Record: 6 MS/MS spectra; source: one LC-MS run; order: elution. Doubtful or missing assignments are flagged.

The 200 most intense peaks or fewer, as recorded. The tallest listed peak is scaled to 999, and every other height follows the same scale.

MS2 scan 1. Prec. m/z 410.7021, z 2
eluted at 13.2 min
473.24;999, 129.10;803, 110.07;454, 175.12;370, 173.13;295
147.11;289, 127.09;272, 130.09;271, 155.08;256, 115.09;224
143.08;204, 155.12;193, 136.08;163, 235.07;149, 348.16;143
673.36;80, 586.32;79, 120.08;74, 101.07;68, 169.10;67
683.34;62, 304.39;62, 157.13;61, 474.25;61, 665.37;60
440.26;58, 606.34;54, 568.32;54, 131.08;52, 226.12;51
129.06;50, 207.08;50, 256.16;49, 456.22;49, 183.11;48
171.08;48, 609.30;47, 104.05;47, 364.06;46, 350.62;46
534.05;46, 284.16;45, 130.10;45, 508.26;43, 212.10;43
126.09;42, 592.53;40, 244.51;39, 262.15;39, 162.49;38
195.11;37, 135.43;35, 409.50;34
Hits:
1. M(ox)SLPNSR (prob. 80%)
What each peak is:
m/z 104.05: imm M
m/z 171.08: b2-CH4SO+
m/z 175.12: y1+
m/z 235.07: b2+
m/z 262.15: y2+
m/z 284.16: b3-CH4SO+
m/z 348.16: b3+
m/z 456.22: y4-NH3+
m/z 473.24: y4+
m/z 474.25: y4+ 13C
m/z 568.32: y5-H2O+
m/z 586.32: y5+
m/z 673.36: y6+

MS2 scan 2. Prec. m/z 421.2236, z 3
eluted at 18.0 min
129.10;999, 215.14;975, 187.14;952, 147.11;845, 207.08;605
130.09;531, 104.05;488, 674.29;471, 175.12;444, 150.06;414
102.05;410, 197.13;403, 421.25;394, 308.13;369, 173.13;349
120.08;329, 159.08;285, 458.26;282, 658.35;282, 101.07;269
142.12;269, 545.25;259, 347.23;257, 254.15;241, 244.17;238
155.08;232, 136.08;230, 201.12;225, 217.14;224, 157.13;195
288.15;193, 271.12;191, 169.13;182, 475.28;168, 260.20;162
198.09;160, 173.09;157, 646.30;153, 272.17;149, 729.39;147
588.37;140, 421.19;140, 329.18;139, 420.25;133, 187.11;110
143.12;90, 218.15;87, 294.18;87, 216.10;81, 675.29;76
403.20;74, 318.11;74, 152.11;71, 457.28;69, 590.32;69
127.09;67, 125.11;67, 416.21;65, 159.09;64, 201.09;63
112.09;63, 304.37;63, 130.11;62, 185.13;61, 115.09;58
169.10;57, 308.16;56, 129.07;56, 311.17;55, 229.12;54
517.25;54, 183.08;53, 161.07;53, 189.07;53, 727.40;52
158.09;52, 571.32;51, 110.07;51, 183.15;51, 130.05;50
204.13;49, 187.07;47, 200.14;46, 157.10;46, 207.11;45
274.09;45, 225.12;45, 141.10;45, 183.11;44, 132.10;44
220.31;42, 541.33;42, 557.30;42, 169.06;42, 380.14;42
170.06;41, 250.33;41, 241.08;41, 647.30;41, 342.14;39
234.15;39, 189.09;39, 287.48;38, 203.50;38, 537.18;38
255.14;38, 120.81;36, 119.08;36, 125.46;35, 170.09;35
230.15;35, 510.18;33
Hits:
1. MRQEEIQSLK (prob. 99%)
Precursor mass error: -0.5 ppm
Cleavages seen: 8 of 9
Residues the ladder does not order: M1-R2
What each peak is:
m/z 101.07: imm Q
m/z 102.05: imm E
m/z 104.05: imm M
m/z 112.09: imm R-NH3
m/z 129.10: y1-H2O+
m/z 130.09: y1-NH3+
m/z 130.11: y1-H2O+ 13C
m/z 147.11: y1+
m/z 260.20: y2+
m/z 271.12: b2-NH3+
m/z 288.15: b2+
m/z 311.17: internal IQS-H2O
m/z 329.18: internal IQS
m/z 347.23: y3+
m/z 416.21: b3+
m/z 457.28: y4-H2O+
m/z 458.26: y4-NH3+
m/z 475.28: y4+
m/z 517.25: a4+
m/z 545.25: b4+
m/z 557.30: y9-NH3++
m/z 588.37: y5+
m/z 646.30: a5+
m/z 647.30: a5+ 13C
m/z 674.29: b5+
m/z 675.29: b5+ 13C

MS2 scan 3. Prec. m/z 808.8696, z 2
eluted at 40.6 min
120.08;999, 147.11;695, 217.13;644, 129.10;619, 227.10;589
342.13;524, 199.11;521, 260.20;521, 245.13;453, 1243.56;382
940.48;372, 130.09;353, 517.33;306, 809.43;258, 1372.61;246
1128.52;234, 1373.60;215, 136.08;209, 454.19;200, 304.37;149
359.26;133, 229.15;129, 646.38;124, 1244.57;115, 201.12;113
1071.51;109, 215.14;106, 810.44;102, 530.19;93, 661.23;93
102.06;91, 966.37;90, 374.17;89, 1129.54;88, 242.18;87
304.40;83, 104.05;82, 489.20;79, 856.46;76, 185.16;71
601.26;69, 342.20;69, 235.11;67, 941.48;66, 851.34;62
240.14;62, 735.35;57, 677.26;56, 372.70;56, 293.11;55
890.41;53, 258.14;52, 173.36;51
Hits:
1. FPEDGMM(ox)YP(ox)GTVLK (prob. 70%)
2. FPEDGM(ox)M(ox)YPGTVLK (prob. 30%)
What each peak is, taking the likeliest candidate:
m/z 102.06: imm E
m/z 104.05: imm M
m/z 120.08: imm F
m/z 129.10: y1-H2O+
m/z 130.09: y1-NH3+
m/z 136.08: imm Y
m/z 147.11: y1+
m/z 199.11: internal PE-CO
m/z 201.12: internal TV
m/z 217.13: a2+
m/z 227.10: internal PE
m/z 240.14: internal GTV-H2O
m/z 242.18: y2-H2O+
m/z 245.13: b2+
m/z 258.14: internal GTV
m/z 260.20: y2+
m/z 342.13: internal PED
m/z 359.26: y3+
m/z 374.17: b3+
m/z 489.20: b4+
m/z 517.33: y5+
m/z 530.19: internal PEDGM
m/z 677.26: b6+
m/z 735.35: y13++
m/z 940.48: y8+
m/z 941.48: y8+ 13C
m/z 1071.51: y9+
m/z 1128.52: y10+
m/z 1129.54: y10+ 13C
m/z 1243.56: y11+
m/z 1244.57: y11+ 13C
m/z 1372.61: y12+

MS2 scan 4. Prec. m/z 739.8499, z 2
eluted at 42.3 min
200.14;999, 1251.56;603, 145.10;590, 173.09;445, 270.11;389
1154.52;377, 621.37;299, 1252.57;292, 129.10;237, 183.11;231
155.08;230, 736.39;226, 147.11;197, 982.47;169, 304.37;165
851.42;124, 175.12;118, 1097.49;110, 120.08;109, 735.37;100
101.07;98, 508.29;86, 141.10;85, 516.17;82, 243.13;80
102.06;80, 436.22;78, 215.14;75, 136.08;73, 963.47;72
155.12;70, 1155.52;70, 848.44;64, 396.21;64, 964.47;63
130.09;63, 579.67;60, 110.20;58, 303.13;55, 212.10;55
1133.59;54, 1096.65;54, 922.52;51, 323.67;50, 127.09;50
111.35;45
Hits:
1. NLPGDMDDLGLYR (prob. 99%)
Precursor mass error: -1.3 ppm
Cleavages seen: 9 of 12
Residues the ladder does not order: N1-L2, G10-Y12
What each peak is:
m/z 127.09: internal PG-CO
m/z 136.08: imm Y
m/z 155.08: internal PG
m/z 175.12: y1+
m/z 200.14: a2+
m/z 270.11: internal PGD
m/z 508.29: y4+
m/z 621.37: y5+
m/z 736.39: y6+
m/z 851.42: y7+
m/z 982.47: y8+
m/z 1097.49: y9+
m/z 1154.52: y10+
m/z 1155.52: y10+ 13C
m/z 1251.56: y11+
m/z 1252.57: y11+ 13C

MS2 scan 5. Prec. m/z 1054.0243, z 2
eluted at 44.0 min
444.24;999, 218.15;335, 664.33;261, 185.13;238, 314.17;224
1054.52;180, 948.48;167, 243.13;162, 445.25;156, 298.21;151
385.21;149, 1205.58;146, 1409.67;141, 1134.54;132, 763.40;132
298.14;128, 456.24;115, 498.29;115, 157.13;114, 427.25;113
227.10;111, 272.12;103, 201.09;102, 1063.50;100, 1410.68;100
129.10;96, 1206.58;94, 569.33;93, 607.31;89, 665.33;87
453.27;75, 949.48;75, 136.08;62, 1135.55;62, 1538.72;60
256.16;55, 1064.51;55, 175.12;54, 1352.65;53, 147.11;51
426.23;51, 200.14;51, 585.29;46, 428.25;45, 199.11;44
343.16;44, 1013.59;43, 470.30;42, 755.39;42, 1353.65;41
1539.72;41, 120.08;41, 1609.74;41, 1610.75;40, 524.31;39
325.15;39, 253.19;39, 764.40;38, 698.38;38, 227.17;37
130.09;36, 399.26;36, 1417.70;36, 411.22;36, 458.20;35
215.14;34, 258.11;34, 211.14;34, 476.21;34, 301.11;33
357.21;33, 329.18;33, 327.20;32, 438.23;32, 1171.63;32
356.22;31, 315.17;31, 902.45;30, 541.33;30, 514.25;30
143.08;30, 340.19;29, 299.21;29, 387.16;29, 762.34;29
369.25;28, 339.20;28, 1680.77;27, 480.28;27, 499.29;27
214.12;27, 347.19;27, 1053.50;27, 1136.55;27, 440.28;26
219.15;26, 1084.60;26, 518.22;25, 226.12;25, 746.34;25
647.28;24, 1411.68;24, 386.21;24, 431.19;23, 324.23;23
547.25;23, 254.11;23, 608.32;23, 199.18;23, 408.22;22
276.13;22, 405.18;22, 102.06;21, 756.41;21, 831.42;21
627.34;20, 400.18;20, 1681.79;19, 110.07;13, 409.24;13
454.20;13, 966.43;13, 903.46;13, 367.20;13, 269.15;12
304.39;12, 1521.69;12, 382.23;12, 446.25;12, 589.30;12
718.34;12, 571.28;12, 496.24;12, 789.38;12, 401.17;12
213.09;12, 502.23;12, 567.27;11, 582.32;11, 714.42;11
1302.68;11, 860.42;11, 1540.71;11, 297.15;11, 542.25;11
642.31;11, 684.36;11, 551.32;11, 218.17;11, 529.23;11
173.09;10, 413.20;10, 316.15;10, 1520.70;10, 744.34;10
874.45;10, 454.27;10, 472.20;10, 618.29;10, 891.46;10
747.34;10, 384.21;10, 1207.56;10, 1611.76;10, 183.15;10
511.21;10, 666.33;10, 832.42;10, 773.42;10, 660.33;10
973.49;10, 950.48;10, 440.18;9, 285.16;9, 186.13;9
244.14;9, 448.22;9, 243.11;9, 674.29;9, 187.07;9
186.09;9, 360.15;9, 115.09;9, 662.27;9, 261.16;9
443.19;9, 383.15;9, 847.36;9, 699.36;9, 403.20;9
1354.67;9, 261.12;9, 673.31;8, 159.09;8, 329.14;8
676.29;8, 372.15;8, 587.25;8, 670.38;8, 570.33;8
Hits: unassigned

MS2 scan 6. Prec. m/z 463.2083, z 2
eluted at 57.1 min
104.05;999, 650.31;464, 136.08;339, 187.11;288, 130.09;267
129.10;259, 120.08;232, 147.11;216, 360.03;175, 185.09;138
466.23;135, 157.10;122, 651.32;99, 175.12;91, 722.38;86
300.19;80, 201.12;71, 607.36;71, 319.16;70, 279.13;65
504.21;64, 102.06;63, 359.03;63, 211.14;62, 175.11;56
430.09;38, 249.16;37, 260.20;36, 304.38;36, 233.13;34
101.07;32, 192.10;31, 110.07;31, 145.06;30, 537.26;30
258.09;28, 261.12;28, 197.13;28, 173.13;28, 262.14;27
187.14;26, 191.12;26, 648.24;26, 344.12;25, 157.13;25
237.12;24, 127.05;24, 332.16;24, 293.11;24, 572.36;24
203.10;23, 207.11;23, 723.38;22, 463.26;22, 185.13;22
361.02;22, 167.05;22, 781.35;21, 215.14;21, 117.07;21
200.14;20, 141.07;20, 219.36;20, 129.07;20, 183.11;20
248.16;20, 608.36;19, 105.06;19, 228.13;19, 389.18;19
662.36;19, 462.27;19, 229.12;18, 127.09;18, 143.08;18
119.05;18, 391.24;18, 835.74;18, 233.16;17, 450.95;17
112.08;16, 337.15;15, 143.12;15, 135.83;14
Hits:
1. GSMP(ox)AFGDK (prob. 75%)
What each peak is:
m/z 104.05: imm M
m/z 105.06: imm M 13C
m/z 117.07: a2+
m/z 120.08: imm F
m/z 127.05: b2-H2O+
m/z 129.10: y1-H2O+
m/z 130.09: y1-NH3+
m/z 145.06: b2+
m/z 147.11: y1+
m/z 157.10: internal P(ox)A-CO
m/z 185.09: internal P(ox)A
m/z 258.09: b3-H2O+
m/z 262.14: y2+
m/z 319.16: y3+
m/z 332.16: internal P(ox)AF
m/z 389.18: internal P(ox)AFG
m/z 466.23: y4+
m/z 504.21: internal P(ox)AFGD
m/z 537.26: y5+
m/z 650.31: y6+
m/z 651.32: y6+ 13C
m/z 781.35: y7+

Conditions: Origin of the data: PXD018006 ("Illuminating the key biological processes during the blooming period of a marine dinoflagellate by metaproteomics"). Source organism: Prorocentrum donghaiense. Metaproteomic comparison of field-collected cells of the bloom-forming marine dinoflagellate Prorocentrum donghaiense at non-bloom, mid-bloom and late-bloom stages, asking how high biomass growth is sustained under low CO2 and inorganic nutrients. The deposited runs appear to be high-pH fractions of peptide samples. Recorded for this sample: material: cells (field phytoplankton); setting: coastal sea, dinoflagellate bloom area; extract: tryptic peptides, high-pH reversed-phase fraction. The peptides come from proteins digested with trypsin. Spectra were recorded on Q Exactive HF using HCD fragmentation.